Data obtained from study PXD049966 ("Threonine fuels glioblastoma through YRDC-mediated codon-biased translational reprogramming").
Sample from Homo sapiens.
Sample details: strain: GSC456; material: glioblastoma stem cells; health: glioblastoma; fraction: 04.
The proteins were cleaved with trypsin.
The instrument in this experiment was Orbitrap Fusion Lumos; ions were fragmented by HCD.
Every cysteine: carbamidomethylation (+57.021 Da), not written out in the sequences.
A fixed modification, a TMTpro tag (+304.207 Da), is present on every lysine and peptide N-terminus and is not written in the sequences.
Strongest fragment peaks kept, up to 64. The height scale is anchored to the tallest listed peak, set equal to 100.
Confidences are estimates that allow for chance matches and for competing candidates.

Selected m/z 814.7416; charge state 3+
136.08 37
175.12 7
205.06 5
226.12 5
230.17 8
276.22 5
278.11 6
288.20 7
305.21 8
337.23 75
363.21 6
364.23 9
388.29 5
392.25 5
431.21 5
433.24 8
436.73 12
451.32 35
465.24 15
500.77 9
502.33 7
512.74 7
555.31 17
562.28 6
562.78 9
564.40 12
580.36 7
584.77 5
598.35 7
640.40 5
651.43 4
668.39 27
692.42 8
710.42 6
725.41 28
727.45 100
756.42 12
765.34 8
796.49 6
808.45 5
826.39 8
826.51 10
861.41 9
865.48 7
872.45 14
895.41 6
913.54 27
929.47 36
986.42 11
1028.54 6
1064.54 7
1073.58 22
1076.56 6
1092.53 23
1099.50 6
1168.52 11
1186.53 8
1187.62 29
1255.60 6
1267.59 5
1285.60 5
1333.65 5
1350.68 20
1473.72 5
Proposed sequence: SYIGM[Oxidation]GYYNCSVPQTILR (0.99)
Molecular formula: C102[13C]7H169N25[15N]2O32S2
Theoretical neutral mass: 2441.2044 Da
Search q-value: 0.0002
From protein: Glycine dehydrogenase (decarboxylating), mitochondrial (GLDC, P23378)
Location: 132-149
Taxon: Homo sapiens
Measured neutral mass: 2441.203 Da
Stretches of unproven order: P13-Q14, T15-I16
Marked peaks:
m/z 136.08: immonium Y
m/z 175.12: y1+
m/z 205.06: int. GM[Oxidation]
m/z 226.12: int. PQ
m/z 278.11: int. YN
m/z 288.20: y2+
m/z 305.21: whole tag
m/z 364.23: y6++
m/z 392.25: b1+
m/z 502.33: y4+
m/z 555.31: b2+
m/z 640.40: a3+
m/z 668.39: b3+
m/z 710.42: y6-NH3+
m/z 725.41: b4+
m/z 727.45: y6+
m/z 808.45: b5-CH4SO+
m/z 826.51: y7+
m/z 865.48: b6-CH4SO+
m/z 872.45: b5+
m/z 913.54: y8+
m/z 929.47: b6+
m/z 1028.54: b7-CH4SO+
m/z 1064.54: a7+
m/z 1073.58: y9+
m/z 1092.53: b7+
m/z 1187.62: y10+
m/z 1255.60: b8+
m/z 1333.65: y11-NH3+
m/z 1350.68: y11+